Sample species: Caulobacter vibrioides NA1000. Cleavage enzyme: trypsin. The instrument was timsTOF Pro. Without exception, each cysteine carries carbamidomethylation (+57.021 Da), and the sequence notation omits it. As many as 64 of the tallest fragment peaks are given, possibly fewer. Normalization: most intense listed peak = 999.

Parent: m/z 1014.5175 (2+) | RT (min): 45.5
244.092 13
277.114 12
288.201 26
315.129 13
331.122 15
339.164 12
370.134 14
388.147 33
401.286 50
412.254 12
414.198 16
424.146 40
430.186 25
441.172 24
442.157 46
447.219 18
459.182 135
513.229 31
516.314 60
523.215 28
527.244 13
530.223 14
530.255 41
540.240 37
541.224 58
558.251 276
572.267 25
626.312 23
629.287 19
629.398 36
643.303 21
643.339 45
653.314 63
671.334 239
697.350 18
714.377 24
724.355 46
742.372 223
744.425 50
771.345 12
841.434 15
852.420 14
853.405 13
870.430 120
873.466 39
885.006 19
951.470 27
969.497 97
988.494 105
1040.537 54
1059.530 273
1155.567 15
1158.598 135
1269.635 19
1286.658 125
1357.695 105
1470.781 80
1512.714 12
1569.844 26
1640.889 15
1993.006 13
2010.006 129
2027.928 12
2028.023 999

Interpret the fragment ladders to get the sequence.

The precursor ion at m/z 1014.5175 carries charge 2+, so its neutral mass is 2027.020 Da.

y series, read from the C-terminus, beginning at water plus a proton (19.018):
y2 288.201: +269.183 = a gap, perhaps L/I + R
y3 401.286: +113.085 = L/I
y4 516.314: +115.028 = D
y5 629.398: +113.084 = L/I
y6 744.425: +115.027 = D
y7 873.466: +129.041 = E
y8 988.494: +115.028 = D
y9 1059.530: +71.036 = A
y10 1158.598: +99.068 = V
y11 1286.658: +128.060 = Q
y12 1357.695: +71.037 = A
y13 1470.781: +113.086 = L/I
y14 1569.844: +99.063 = V
y15 1640.889: +71.045 = A
The last y ion falls 387.14 short of MH+, which corresponds to unidentified residues

Here is the b series, read from the N-terminus and starting from a proton (1.007):
b(n) 388.147: +387.140 = unidentified residues
b(n) 459.182: +71.035 = A
b(n) 558.251: +99.069 = V
b(n) 671.334: +113.083 = L/I
b(n) 742.372: +71.038 = A
b(n) 870.430: +128.058 = Q
b(n) 969.497: +99.067 = V
b(n) 1040.537: +71.040 = A
b(n) 1155.567: +115.030 = D
b(n) 1512.714: +357.147 = unidentified residues

Reading, N- to C-terminus: [387.140]AVLAQVADEDLDL[269.183] (unresolved stretches are given as masses). L stands for leucine or isoleucine, which have the same mass.

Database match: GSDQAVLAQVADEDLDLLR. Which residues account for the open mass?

387.140: GSDQ, 387.139 by calculation
269.183: LR, 269.185 by calculation
Total: 2027.017 Da calculated, 2027.020 Da from the precursor.

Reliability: 99%
Ion assignments: int. DQ 244.092 | y2 288.201 | int. DQA 315.129 | int. SDQ 331.122 | b4-H2O 370.134 | b4 388.147 | y3 401.286 | int. QAVL 412.254 | int. DQAV 414.198 | b5-H2O 441.172 | b5-NH3 442.157 | b5 459.182 | y4 516.314 | a6 530.255 | b6-H2O 540.240 | b6-NH3 541.224 | b6 558.251 | y5 629.398 | a7 643.339 | b7 671.334 | a8 714.377 | b8-H2O 724.355 | b8 742.372 | y6 744.425 | b9-H2O 852.420 | b9-NH3 853.405 | b9 870.430 | y7 873.466 | b10 969.497 | y8 988.494 | b11 1040.537 | y9 1059.530 | b12 1155.567 | y10 1158.598 | y11-NH3 1269.635 | y11 1286.658 | y12 1357.695 | y13 1470.781 | b15 1512.714 | y14 1569.844 | y15 1640.889 | precursor 2028.023